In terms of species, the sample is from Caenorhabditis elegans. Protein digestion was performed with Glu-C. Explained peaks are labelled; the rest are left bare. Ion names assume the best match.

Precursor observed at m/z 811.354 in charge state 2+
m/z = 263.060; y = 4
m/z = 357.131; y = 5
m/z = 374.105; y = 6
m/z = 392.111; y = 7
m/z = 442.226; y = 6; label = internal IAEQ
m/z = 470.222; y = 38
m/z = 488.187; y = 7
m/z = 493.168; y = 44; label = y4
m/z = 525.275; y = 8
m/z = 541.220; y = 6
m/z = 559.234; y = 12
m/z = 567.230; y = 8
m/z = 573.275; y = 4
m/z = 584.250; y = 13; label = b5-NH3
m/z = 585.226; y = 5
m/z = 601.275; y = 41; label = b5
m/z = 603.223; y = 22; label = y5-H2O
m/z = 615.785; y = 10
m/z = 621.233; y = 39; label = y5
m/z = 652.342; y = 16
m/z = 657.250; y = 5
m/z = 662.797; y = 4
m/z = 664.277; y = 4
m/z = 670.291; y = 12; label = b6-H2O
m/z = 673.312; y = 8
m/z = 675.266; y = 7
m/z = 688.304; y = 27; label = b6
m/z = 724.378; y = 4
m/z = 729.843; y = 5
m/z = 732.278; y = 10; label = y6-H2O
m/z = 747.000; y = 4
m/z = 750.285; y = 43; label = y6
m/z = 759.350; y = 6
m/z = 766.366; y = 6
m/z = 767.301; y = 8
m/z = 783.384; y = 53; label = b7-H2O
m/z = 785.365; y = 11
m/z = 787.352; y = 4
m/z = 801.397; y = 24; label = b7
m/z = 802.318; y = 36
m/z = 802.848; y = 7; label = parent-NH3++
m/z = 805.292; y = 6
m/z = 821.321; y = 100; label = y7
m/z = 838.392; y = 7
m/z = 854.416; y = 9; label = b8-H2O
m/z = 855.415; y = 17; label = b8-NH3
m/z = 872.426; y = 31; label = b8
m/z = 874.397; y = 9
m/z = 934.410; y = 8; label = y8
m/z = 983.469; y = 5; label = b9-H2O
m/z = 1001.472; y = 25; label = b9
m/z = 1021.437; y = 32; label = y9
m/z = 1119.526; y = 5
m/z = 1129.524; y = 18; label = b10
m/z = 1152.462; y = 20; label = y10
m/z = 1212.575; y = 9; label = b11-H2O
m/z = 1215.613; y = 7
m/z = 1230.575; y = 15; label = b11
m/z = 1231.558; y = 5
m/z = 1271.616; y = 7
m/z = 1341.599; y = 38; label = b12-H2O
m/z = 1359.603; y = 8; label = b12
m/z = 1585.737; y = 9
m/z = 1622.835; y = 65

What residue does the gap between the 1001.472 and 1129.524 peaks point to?
The gap equals 128.052 and corresponds to glutamine (Q), which has a residue mass of 128.059.

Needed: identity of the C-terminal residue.
E (glutamate).

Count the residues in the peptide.
14 residues in total.

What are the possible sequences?
NQNLMSIAEQTEDE
Certainty: confident, 99%

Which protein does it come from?
Small ribosomal subunit protein uS5m (mrps-5, Q93425), residues 81 to 94.

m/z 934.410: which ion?
m/z 934.410 is identified as y8, representing the last 8 residues (IAEQTEDE), charge 1+.